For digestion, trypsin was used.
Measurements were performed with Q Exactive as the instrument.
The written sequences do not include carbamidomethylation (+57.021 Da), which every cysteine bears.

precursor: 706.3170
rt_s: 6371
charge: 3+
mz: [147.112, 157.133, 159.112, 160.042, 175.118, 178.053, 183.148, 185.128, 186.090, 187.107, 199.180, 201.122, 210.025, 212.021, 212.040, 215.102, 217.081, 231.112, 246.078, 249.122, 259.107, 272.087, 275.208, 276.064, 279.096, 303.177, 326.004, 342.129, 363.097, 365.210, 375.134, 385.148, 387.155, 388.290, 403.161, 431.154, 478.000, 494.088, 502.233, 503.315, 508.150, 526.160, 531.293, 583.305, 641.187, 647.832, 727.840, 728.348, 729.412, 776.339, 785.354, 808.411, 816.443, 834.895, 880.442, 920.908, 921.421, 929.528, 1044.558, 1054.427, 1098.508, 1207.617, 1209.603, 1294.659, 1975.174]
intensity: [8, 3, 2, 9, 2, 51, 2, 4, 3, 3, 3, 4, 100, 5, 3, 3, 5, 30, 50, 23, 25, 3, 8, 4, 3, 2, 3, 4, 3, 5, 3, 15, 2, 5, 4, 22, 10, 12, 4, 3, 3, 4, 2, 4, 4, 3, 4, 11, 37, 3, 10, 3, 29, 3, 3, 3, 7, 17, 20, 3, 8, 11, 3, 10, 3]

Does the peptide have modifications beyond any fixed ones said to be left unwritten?
No, none.

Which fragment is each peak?
ion	m/z
y1	147.112
a2	249.122
b2-H2O	259.107
y2	275.208
PED internal	342.129
DCS internal	363.097
y6 2+	365.210
VDC internal	375.134
y3	388.290
b4-H2O	431.154
y4	503.315
DCSY internal	526.160
PEDLK internal	583.305
y11 2+	647.832
y12 2+	727.840
y6	729.412
y13-H2O 2+	776.339
y13 2+	785.354
y7	816.443
y14 2+	834.895
y16 2+	920.908
y8	929.528
y9	1044.558
y10	1207.617
y11	1294.659

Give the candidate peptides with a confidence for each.
EFGDVDCSYDLSPEDLKK [0.99]

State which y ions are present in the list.
y1, y2, y3, y4, y6, y7, y8, y9, y10, y11, y12, y13, y14 and y16.

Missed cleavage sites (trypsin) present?
Yes: after K17 (1 in all).